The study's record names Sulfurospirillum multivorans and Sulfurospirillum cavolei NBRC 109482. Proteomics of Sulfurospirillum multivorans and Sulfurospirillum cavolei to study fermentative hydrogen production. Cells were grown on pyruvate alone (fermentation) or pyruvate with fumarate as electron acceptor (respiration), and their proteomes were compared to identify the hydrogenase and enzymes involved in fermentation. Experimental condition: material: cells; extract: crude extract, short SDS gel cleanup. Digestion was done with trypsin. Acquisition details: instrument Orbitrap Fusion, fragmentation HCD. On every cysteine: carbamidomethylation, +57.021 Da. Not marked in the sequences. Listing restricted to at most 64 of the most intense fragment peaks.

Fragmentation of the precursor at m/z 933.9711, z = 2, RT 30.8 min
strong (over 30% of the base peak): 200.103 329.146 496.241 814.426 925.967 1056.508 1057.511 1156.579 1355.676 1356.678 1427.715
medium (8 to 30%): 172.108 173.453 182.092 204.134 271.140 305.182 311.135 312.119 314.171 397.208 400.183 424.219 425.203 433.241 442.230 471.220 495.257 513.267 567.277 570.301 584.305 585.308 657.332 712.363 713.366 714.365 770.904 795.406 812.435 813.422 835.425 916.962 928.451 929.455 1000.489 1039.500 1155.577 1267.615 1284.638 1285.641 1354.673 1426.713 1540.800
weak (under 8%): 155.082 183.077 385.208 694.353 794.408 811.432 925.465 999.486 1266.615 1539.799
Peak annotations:
204.134  y2 +GK
305.182  y3 +T
433.241  y5 +GA
570.301  y6 +H
657.332  y7 +S
813.422  y9 +GV
928.451  y10 +D
999.486  y11 +A
1056.508  y12 +G
1155.577  y13 +V
1354.673  y15 +AQ
200.103  b2 +QA
329.146  b3 +E
442.230  b4 +I
513.267  b5 +A
584.305  b6 +A
712.363  b7 +Q
811.432  b8 +V
795.406  y9-H2O
1266.615  y14-NH3
182.092  b2-H2O
183.077  b2-NH3
311.135  b3-H2O
312.119  b3-NH3
424.219  b4-H2O
425.203  b4-NH3
495.257  b5-H2O
496.241  b5-NH3
567.277  b6-NH3
694.353  b7-H2O
794.408  b8-NH3
172.108  a2
925.465  prec-NH3 2+
271.140  int AAQ
314.171  int AEI
385.208  int AEIA
Top hit: QAEIAAQVGADGVSHGATGK - 99%
Modifications: none
Formula: C77H127N25O29
Mass error: +2.4 ppm
Species: Sulfurospirillum multivorans
Precursor neutral mass: 1865.928 Da
Order taken from the database: Q1-A2, G12-V13, G16-A17, G19-K20